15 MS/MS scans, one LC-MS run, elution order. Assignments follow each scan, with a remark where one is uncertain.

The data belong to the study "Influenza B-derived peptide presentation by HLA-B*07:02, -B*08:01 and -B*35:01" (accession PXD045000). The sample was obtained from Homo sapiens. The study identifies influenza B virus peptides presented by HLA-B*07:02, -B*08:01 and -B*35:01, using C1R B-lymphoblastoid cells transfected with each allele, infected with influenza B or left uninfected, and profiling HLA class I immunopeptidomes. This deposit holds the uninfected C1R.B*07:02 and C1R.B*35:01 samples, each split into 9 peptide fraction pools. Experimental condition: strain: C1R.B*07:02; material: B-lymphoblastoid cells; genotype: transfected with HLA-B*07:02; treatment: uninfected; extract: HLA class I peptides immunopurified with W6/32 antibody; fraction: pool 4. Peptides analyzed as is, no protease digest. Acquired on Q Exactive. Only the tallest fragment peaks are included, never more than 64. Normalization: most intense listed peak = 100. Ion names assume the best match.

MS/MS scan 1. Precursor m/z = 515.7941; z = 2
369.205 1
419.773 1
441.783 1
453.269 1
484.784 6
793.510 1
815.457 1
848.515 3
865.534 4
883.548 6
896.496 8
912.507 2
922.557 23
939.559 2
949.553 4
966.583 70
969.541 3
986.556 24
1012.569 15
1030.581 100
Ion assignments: 815.457 = y7-NH3 | 848.515 = b8-NH3 | 865.534 = b8 | 912.507 = y8-NH3 | 1030.581 = precursor
Candidates:
1) TPAVRRLAM[Oxidation] [60%]
Measured neutral mass: 1029.574 Da

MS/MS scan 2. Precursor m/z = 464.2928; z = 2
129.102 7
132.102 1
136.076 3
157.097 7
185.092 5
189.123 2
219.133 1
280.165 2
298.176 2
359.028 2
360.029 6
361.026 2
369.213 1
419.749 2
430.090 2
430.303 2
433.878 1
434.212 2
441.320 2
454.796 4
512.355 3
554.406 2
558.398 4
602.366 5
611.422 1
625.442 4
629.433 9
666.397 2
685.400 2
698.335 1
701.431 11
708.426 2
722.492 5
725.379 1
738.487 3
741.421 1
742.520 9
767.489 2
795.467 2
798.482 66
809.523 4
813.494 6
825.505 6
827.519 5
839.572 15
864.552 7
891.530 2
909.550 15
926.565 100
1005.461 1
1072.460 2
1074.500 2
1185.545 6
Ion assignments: none made
Candidates: no confident match
Measured neutral mass: 926.571 Da
Several fragments fit a peptide of similar m/z: SPLAKKLAV, charge 2, m/z 463.81; its peaks: 185.092 = b2 | 189.123 = y2 | 298.176 = b3 | 369.213 = b4 | 430.303 = y4 | 558.398 = y5 | 629.433 = y6 | 738.487 = b7 | 742.520 = y7 | 809.523 = b8 | 839.572 = y8

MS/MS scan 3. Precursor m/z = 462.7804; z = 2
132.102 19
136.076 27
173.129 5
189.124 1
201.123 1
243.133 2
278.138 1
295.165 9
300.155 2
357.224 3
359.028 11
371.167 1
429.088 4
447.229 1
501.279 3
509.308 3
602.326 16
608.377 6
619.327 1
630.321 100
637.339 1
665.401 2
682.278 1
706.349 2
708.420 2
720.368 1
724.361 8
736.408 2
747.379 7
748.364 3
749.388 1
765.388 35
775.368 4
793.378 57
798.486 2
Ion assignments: 132.102 = y1 | 243.133 = y2-NH3 | 300.155 = y3-NH3 | 509.308 = b5 | 608.377 = b6 | 665.401 = b7
Candidates:
1) KPSPVVGQL [90%]
Calculated mass: 923.5440 Da; Backbone bonds with an ion: 4 of 8; Protein's organism: Homo sapiens; Measured neutral mass: 923.546 Da; Stretches of unproven order: K1-V5

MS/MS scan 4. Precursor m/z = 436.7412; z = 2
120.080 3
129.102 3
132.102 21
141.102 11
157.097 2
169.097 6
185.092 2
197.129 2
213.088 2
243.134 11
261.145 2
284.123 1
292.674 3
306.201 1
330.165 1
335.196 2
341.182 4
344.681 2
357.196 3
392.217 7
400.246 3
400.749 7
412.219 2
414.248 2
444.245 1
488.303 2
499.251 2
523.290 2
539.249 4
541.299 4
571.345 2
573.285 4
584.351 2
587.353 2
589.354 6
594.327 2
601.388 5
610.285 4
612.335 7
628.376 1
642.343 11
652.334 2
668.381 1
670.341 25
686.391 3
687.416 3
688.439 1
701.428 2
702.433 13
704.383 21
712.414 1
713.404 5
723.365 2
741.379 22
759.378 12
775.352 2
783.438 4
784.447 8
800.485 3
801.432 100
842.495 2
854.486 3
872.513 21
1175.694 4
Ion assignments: 132.102 = y1 | 141.102 = a2 | 169.097 = b2 | 185.092 = int(PD-CO) | 213.088 = int(PD) | 243.134 = y2-H2O | 261.145 = y2 | 284.123 = b3 | 330.165 = int(SLE) | 341.182 = int(PDK) | 392.217 = y7-H2O^2+ | 412.219 = b4 | 444.245 = int(DKSL) | 499.251 = b5 | 541.299 = int(PDKSL) | 571.345 = y5-H2O | 589.354 = y5 | 594.327 = b6-H2O | 612.335 = b6 | 670.341 = int(PDKSLE) | 704.383 = y6 | 723.365 = b7-H2O | 741.379 = b7 | 801.432 = y7
Candidates:
1) APDKSLEL [98%]
Calculated mass: 871.4651 Da; Backbone bonds with an ion: 7 of 7; Protein's organism: Homo sapiens; Measured neutral mass: 871.468 Da; Stretches of unproven order: none

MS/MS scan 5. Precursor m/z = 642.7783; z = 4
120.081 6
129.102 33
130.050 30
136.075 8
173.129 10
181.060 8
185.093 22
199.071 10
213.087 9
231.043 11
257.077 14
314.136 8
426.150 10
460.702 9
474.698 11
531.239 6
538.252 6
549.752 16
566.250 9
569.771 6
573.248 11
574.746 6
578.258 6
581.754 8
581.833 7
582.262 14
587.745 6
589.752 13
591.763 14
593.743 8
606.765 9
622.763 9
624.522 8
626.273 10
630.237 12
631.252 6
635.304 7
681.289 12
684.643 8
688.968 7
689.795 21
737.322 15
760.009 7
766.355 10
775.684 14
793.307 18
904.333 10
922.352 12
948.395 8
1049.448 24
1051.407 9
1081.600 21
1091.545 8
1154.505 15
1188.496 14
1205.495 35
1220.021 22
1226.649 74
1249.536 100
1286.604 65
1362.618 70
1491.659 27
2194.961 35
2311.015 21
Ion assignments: none made
Candidates: none found
Measured neutral mass: 2567.084 Da

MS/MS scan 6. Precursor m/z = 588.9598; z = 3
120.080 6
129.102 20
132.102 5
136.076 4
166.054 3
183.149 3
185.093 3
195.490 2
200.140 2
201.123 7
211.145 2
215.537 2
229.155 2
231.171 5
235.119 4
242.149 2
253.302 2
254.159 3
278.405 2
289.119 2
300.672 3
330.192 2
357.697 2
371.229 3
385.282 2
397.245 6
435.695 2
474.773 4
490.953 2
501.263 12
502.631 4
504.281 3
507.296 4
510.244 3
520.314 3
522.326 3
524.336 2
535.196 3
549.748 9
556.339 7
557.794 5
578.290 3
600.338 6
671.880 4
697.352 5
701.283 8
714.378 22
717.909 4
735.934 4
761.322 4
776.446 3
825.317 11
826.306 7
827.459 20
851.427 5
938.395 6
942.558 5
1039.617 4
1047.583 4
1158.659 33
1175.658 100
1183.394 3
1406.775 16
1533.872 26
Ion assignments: 300.672 = b6^2+ | 357.697 = b7^2+ | 600.338 = b6 | 697.352 = b7-NH3 | 714.378 = b7 | 827.459 = b8 | 938.395 = y8
Candidates:
1) KETGIANIAWMVIM[Oxidation]GD [30%]
2) KETGIANIAWM[Oxidation]VIMGD [25%]
The site of the modification is ambiguous.
Measured neutral mass: 1763.858 Da

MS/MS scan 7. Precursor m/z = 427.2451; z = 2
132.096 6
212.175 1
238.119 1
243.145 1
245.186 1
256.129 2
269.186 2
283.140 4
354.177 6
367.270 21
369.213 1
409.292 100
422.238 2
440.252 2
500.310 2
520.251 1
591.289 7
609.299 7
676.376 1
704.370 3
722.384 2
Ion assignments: 245.186 = y2 | 354.177 = b4 | 500.310 = y5 | 591.289 = b7-H2O | 609.299 = b7 | 704.370 = b8-H2O | 722.384 = b8
Candidates:
1) APGQPGTIL [85%]
Calculated mass: 852.4705 Da; Backbone bonds with an ion: 3 of 8; Protein's organism: Homo sapiens; Measured neutral mass: 852.476 Da; Stretches of unproven order: A1-Q4, P5-T7

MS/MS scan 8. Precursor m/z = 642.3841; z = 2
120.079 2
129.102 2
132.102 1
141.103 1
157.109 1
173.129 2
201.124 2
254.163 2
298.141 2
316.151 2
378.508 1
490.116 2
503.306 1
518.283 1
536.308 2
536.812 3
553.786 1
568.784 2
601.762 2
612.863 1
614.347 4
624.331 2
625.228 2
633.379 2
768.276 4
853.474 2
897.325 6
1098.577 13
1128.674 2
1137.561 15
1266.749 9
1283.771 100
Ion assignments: none made
Candidates: no peptide assigned
Measured neutral mass: 1282.754 Da

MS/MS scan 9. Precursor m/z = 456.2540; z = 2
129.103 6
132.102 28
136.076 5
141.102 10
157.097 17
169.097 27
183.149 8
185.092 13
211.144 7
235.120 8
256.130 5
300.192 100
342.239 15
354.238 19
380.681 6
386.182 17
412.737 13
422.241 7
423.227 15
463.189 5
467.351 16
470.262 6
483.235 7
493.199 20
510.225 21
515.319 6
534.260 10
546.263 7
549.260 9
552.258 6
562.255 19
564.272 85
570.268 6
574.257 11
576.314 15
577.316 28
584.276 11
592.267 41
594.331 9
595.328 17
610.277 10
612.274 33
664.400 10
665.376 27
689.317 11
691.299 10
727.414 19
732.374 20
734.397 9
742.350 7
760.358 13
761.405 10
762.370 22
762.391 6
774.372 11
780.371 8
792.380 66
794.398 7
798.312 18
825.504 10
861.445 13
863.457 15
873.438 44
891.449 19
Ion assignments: 132.102 = y1 | 157.097 = a2 | 185.092 = b2 | 342.239 = y3 | 412.737 = y7^2+ | 552.258 = b5-H2O | 570.268 = b5 | 727.414 = y6 | 762.391 = b7-H2O
Candidates:
1) SPTFHPLL [65%]
Measured neutral mass: 910.493 Da

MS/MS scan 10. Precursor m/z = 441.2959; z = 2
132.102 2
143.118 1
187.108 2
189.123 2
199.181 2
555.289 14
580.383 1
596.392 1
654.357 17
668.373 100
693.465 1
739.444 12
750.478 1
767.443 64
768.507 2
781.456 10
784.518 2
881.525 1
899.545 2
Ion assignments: 132.102 = y1 | 189.123 = y2 | 580.383 = b5 | 693.465 = b6
Candidates:
1) LQPKLLGI [85%]
Calculated mass: 880.5746 Da; Backbone bonds with an ion: 3 of 7; Measured neutral mass: 880.577 Da; Stretches of unproven order: L1-L5

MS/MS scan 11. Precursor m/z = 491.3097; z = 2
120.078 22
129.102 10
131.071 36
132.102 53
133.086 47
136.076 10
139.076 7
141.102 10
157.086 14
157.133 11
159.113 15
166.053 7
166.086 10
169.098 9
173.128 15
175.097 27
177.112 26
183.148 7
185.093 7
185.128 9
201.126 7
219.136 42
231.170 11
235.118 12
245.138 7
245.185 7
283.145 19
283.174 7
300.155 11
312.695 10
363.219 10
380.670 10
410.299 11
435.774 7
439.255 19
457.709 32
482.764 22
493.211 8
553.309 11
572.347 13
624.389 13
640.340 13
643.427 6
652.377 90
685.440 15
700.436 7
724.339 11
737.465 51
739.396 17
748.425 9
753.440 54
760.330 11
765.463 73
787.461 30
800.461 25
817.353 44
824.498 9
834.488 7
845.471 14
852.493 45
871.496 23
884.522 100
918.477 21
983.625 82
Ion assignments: none made
Candidates: unassigned
Measured neutral mass: 980.605 Da

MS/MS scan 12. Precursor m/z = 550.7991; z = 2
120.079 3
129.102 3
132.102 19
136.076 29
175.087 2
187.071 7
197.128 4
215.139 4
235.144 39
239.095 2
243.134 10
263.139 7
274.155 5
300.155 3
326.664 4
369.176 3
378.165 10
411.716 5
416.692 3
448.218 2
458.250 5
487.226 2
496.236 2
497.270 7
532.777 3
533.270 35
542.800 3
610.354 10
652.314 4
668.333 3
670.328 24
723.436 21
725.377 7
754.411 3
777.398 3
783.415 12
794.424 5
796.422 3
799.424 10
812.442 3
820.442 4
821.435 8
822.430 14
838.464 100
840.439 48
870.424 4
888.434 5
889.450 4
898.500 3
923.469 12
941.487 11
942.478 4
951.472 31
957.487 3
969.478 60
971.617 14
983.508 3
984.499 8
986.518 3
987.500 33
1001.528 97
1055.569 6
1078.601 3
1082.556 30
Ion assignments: none made
Candidates: no confident match
Measured neutral mass: 1099.584 Da

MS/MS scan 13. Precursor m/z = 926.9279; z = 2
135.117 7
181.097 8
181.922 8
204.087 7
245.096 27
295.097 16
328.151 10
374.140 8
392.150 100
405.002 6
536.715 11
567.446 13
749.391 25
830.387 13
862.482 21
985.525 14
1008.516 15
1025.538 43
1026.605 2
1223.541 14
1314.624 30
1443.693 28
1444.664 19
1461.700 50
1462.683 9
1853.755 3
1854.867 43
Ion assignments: 245.096 = int(PM[Oxidation]) | 295.097 = y2 | 328.151 = y3-CH4SO | 374.140 = y3-H2O | 392.150 = y3 | 749.391 = b6 | 862.482 = b7 | 1008.516 = b8-NH3 | 1025.538 = b8 | 1314.624 = b11 | 1443.693 = b12-H2O | 1444.664 = b12-NH3 | 1461.700 = b12
Candidates:
1) LEQLHQLYSDSFPM[Oxidation]E [90%]
Calculated mass: 1851.8349 Da; Backbone bonds with an ion: 6 of 14; Protein's organism: Homo sapiens; Measured neutral mass: 1851.841 Da; Stretches of unproven order: L1-Q6, S9-S11, M14-E15

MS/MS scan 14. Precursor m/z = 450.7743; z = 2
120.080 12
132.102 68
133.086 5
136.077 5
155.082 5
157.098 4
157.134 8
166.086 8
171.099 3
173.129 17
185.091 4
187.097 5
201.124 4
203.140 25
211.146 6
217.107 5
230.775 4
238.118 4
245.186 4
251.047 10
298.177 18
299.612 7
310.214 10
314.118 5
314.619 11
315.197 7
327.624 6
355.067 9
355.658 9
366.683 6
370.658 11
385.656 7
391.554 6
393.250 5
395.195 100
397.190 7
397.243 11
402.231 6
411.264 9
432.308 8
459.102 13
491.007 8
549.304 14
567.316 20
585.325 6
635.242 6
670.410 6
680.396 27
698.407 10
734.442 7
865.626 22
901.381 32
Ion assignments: 132.102 = y1 | 157.098 = a2 | 185.091 = b2 | 203.140 = y2 | 298.177 = b3 | 310.214 = int(PLV) | 397.243 = b4 | 411.264 = int(PLVT) | 567.316 = b6-H2O | 585.325 = b6 | 670.410 = a7 | 680.396 = b7-H2O | 698.407 = b7
Candidates:
1) SPLVTSIAL [95%]
Calculated mass: 899.5328 Da; Backbone bonds with an ion: 6 of 8; Protein's organism: Homo sapiens; Measured neutral mass: 899.534 Da; Stretches of unproven order: S1-P2, T5-S6

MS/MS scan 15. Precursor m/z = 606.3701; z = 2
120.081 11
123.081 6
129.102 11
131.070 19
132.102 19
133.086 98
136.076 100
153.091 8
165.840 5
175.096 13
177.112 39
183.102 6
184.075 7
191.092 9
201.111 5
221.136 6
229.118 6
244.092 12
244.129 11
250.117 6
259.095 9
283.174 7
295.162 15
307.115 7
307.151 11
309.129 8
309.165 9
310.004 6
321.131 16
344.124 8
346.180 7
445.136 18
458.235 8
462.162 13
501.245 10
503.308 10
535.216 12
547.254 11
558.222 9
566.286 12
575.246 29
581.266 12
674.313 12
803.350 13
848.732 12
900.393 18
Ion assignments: none made
Candidates: unknown
Measured neutral mass: 1210.726 Da